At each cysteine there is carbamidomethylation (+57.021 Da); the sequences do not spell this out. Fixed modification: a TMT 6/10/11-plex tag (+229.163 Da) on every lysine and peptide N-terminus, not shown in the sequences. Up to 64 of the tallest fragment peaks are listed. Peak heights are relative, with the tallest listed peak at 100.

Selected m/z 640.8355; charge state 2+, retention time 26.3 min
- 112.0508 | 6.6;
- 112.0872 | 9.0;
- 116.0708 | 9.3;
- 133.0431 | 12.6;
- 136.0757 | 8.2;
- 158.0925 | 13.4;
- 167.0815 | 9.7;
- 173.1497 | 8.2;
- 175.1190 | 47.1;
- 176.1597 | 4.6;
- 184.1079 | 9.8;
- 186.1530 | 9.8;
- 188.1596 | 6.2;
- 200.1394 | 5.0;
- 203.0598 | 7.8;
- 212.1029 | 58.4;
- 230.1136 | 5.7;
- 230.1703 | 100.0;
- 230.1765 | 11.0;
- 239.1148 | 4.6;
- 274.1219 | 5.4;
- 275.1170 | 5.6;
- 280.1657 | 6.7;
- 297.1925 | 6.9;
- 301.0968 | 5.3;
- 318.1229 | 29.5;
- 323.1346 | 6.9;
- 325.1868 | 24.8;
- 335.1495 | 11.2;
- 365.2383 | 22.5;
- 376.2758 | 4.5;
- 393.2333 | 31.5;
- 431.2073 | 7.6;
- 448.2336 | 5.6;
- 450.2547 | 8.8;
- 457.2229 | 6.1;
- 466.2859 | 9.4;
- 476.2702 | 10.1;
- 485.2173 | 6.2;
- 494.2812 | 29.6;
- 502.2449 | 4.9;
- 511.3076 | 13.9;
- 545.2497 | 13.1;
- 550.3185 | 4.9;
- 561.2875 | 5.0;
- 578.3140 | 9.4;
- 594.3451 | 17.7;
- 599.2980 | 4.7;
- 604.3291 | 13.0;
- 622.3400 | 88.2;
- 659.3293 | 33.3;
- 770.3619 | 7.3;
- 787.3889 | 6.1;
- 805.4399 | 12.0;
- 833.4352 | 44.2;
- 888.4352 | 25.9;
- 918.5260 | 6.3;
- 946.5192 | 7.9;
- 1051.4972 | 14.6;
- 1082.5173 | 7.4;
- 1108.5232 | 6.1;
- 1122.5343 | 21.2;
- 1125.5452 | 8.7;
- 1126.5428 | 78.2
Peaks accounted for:
  175.1190 y1 +R
  335.1495 y2 +C
  448.2336 y3 +I
  659.3293 y5 +PN
  787.3889 y6 +Q
  888.4352 y7 +T
  393.2333 b1 +Y
  494.2812 b2 +T
  622.3400 b3 +Q
  833.4352 b5 +PN
  946.5192 b6 +I
  158.0925 y1-NH3
  318.1229 y2-NH3
  431.2073 y3-NH3
  545.2497 y4-NH3
  770.3619 y6-NH3
  476.2702 b2-H2O
  604.3291 b3-H2O
  365.2383 a1
  466.2859 a2
  594.3451 a3
  805.4399 a5
  918.5260 a6
  184.1079 PN-CO internal
  212.1029 PN internal
  230.1136 TQ internal
  274.1219 IC internal
  325.1868 PNI internal
  485.2173 PNIC internal
  112.0872 Imm-R-NH3
  133.0431 Imm-C(cam)
  136.0757 Imm-Y
  230.1703 intact tag
Possible peptides:
1. YTQPNICR (very high)
Modifications: only the fixed ones | Molecular formula: C52[13C]4H90N15[15N]O16S | Mass error: +1.4 ppm | Explained intensity: 70% | Bond coverage: 6 of 7 | Protein match: DNA replication licensing factor MCM6 (MCM6, Q14566) | Observed mass: 1279.656 Da | Residues whose order the peaks leave open: P4-N5

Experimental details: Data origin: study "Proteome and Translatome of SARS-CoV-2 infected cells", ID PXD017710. Source species: Homo sapiens. Sample conditions: run type: fraction series; material: cells; fraction: 3. The digest was prepared with trypsin. Tandem mass spectra were obtained on Q Exactive HF by means of HCD fragmentation.